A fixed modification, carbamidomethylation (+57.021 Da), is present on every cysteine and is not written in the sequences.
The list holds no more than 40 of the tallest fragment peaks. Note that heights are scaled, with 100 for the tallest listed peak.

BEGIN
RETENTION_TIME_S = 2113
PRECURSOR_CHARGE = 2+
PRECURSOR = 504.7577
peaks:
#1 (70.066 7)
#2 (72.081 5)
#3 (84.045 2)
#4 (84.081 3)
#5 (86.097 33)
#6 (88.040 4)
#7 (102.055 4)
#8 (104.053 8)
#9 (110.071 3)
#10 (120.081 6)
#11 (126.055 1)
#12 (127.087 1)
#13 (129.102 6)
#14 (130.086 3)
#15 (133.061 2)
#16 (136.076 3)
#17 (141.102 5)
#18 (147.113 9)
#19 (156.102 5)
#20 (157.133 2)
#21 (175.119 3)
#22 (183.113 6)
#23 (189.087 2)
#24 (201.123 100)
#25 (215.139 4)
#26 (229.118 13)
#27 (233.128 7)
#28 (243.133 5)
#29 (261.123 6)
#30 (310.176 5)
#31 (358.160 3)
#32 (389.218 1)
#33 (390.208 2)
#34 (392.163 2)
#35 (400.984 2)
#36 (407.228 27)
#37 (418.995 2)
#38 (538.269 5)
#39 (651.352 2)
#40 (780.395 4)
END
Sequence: DIEIMPYK
Conf.: 0.99
Next best: -
Modifications: none | Formula: C46H73N9O14S | Mass error: +1.1 ppm | Backbone bonds with an ion: 6 of 7 | Neutral mass: 1007.501 Da
What each peak is:
201.123  a2+
86.097  immonium L/I
407.228  y3+
229.118  b2+
147.113  y1+
104.053  immonium M
70.066  immonium P
261.123  y4-NH3++
129.102  y1-H2O+
310.176  y2+
538.269  y4+
243.133  internal IE
215.139  internal IE-CO
780.395  y6+
102.055  immonium E
88.040  a1+
84.081  immonium K-NH3
358.160  b3+
130.086  y1-NH3+
136.076  immonium Y
651.352  y5+
84.045  immonium E-H2O
392.163  internal MPY
389.218  y3-H2O+

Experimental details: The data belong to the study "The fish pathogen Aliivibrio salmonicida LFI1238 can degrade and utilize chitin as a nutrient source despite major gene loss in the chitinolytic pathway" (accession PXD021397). Sampled organism(s): Aliivibrio salmonicida LFI1238. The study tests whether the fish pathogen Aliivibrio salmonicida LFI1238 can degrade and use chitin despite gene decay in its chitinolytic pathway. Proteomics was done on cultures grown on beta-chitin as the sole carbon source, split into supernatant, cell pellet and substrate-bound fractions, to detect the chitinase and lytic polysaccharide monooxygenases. Experimental condition: strain: LFI1238; medium: minimal medium with 1% beta-chitin as sole carbon source; time: mid-exponential phase. For digestion, trypsin was used. Instrument used: Q Exactive. Fragmentation used: HCD.